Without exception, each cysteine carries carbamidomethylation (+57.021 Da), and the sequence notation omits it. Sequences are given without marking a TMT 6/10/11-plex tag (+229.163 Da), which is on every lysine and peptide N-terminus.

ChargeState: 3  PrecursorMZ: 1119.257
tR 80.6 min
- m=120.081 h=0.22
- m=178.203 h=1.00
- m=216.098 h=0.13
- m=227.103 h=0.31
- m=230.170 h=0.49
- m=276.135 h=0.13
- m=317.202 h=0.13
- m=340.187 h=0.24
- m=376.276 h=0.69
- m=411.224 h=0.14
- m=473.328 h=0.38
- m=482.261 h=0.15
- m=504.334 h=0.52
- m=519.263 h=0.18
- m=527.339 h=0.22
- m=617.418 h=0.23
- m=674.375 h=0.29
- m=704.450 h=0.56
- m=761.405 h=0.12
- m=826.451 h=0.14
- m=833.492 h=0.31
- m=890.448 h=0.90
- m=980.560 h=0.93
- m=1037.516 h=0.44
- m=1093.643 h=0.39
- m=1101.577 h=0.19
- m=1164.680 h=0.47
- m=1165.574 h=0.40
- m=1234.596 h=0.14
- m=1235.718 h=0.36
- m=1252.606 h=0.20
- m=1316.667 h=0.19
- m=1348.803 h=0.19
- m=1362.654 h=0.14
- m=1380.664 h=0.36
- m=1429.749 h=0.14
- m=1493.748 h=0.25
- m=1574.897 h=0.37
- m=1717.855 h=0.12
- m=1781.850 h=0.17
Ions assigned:
980.56 y6
890.45 b6
376.28 y1
704.45 y4
504.33 y2
230.17 tag ion
1164.68 y8
1037.52 b7
1165.57 b8
1093.64 y7
1574.90 y12
1380.66 b10
1235.72 y9
833.49 y5
227.10 PE internal
674.38 b4
1493.75 b11
340.19 PEL internal
617.42 y3
120.08 immonium F
527.34 b3
1252.61 b9
1101.58 b8-CH4SO
1348.80 y10
1316.67 b10-CH4SO
1781.85 b14
482.26 PELAA internal
1429.75 b11-CH4SO
411.22 PELA internal
1362.65 b10-H2O
826.45 b6-CH4SO
1234.60 b9-H2O
216.10 QS internal
276.14 FQ internal
317.20 b1
1717.86 b14-CH4SO
761.41 b5
Peptide candidates: {"SPLM[Oxidation]SEFQSQISSNPELAAIFESIQK": 0.99}
Modifications: oxidation on M4; Chemical formula: C143[13C]8H241N33[15N]2O48S; Calculated mass: 3354.7423 Da; Share of listed intensity explained: 88%; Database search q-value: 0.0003; Source protein: Cullin-associated NEDD8-dissociated protein 1 (Cand1, Q6ZQ38); Position in protein: 1192-1217; Protein's organism: Mus musculus; Measured neutral mass: 3354.749 Da; Stretches of unproven order: P2-L3, S12-N14, P15-E16

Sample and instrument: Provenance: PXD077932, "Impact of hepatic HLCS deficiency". The origin of the sample is Mus musculus. Digestion: trypsin. The peptide ions were fragmented by HCD; the mass spectrometer was Orbitrap Fusion Lumos.